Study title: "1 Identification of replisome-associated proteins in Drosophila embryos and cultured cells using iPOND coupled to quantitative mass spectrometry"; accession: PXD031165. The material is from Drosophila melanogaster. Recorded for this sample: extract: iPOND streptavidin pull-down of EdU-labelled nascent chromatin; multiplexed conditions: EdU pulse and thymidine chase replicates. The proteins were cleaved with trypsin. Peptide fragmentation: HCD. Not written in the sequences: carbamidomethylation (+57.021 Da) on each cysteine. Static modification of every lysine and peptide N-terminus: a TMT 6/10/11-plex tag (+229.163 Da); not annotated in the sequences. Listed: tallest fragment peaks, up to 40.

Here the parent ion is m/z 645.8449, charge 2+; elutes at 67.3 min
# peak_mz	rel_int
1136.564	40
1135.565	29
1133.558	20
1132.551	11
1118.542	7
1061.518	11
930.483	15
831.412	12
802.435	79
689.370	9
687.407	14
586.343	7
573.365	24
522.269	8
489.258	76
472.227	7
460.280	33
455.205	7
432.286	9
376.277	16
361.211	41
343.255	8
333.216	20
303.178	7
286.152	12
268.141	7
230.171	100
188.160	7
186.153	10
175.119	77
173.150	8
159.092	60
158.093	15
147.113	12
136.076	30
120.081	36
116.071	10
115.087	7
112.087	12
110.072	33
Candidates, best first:
1. MVLNDWQR	very strong, 99%
Modifications: only the fixed ones; Calculated mass: 1289.6753 Da; Bond coverage: 7 of 7; Organism: Drosophila melanogaster; Neutral mass: 1289.675 Da; Order not fixed by the main ion series: none
Ions assigned: 112.087 is immonium R-NH3 | 158.093 is y1-NH3+ | 159.092 is immonium W | 175.119 is y1+ | 230.171 is intact tag | 286.152 is y2-NH3+ | 303.178 is y2+ | 333.216 is a1+ | 361.211 is b1+ | 432.286 is a2+ | 460.280 is b2+ | 472.227 is y3-NH3+ | 489.258 is y3+ | 573.365 is b3+ | 687.407 is b4+ | 802.435 is b5+ | 831.412 is y6+ | 930.483 is y7+